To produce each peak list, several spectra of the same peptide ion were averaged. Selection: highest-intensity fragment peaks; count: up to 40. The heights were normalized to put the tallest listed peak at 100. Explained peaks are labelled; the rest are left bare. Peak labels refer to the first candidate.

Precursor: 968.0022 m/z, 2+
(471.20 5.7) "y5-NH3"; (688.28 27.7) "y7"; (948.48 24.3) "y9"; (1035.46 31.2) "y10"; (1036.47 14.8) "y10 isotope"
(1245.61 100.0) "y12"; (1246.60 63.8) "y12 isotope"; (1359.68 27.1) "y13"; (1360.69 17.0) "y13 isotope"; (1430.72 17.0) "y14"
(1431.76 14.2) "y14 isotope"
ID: LVYEANPLSFLAEQAGGR
Certainty: strong
Intensity explained: 100%
Bonds covered: 6 of 17
Stretches of unproven order: L1-E4, P7-L8, F10-L11, A12-R18

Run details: The sample material stems from Zea mays. The data were collected using HCD fragmentation. Fragment m/z values are accurate only to about 0.5.